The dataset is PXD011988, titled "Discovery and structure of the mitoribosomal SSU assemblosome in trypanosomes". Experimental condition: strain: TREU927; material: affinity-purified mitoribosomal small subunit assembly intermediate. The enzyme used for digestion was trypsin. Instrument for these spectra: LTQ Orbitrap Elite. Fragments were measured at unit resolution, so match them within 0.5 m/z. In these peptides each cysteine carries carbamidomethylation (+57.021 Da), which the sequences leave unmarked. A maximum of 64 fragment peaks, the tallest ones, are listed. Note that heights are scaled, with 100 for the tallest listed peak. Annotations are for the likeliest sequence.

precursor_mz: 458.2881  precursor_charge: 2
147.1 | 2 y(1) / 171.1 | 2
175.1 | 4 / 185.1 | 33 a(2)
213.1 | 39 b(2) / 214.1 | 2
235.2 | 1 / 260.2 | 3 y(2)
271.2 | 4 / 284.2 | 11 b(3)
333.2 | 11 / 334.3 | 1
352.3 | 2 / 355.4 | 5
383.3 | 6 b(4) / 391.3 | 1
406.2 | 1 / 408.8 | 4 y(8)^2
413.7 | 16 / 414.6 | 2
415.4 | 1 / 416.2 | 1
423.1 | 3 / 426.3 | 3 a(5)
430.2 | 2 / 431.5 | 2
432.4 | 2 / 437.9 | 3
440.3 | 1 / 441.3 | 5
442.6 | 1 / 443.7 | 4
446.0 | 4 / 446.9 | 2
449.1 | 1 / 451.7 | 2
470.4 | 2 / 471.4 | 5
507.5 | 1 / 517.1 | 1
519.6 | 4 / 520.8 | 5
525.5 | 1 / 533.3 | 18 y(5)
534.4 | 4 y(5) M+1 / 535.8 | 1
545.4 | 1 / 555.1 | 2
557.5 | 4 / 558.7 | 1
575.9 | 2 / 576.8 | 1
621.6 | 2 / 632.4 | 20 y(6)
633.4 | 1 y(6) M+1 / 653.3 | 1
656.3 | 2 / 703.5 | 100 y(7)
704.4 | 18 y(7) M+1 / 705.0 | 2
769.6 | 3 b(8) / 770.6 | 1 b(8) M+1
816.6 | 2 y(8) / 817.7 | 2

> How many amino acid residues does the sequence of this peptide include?
Residue count: 9.

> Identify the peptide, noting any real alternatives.
1. VLAVAAMLK | 0.99

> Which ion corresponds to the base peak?
At m/z 703.5: y(7), corresponding to the last 7 residues (AVAAMLK), charge 1+.

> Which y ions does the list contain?
y1, y2, y5, y6, y7 and y8.

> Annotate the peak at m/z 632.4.
m/z 632.4: y(6), the last 6 residues (VAAMLK), charge 1+.